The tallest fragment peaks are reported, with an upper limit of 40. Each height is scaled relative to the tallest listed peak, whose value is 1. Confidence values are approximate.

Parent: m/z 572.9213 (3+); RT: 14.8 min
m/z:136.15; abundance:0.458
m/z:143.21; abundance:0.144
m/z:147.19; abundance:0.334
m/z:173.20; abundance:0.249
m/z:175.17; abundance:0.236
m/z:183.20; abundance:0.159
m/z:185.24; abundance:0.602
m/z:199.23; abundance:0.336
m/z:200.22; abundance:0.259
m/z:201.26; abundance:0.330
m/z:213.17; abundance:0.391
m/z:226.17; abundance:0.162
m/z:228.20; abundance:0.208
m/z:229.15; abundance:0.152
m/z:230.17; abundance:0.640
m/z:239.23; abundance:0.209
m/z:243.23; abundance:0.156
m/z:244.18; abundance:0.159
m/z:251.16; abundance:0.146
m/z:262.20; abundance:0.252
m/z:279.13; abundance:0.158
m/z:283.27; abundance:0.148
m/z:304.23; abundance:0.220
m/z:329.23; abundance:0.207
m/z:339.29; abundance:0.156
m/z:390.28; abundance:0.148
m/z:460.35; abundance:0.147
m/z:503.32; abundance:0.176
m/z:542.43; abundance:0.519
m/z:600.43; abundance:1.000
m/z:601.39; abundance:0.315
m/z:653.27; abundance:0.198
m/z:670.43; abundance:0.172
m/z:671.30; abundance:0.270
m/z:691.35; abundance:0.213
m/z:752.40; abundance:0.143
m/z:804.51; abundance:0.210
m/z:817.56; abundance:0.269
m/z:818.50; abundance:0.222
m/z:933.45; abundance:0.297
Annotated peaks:
175.17 → y1 +R
262.20 → y2 +S
390.28 → y3 +Q
503.32 → y4 +L
600.43 → y5 +P
239.23 → b2 +TH
671.30 → b6
244.18 → y2-H2O
653.27 → b6-H2O
601.39 → y5 13C
Best hit: THDDDSVESMPLQSR (prob. 99%)
PTMs: none; Chemical formula: C68H109N21O29S; Mass error: -0.0 ppm; Share of listed intensity explained: 28%; Source protein: Delta(14)-sterol reductase isoform X1 (LOC724925, A0A7M7L923); Protein positions: 171-185; Precursor neutral mass: 1715.742 Da; Stretches of unproven order: T1-H2, D3-S6, V7-M10

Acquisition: Species sampled: Apis mellifera. Hemolymph hemocytes pelleted, washed with EDTA-DPBS or EDTA-ABC, cell-surface shaving with trypsin 1 h at 37°C, supernatant further digested 16 h, Omix tip cleanup; nano LC (uPAC column) on Orbitrap Exploris 240, 60 min DDA shotgun. Conditions of this sample: material: hemocytes; extract: cell-surface tryptic shaving peptides. Digestion enzyme: trypsin. MS/MS on Orbitrap Exploris 240, fragmentation by HCD. Fragment masses are of low resolution, good to about 0.5 m/z.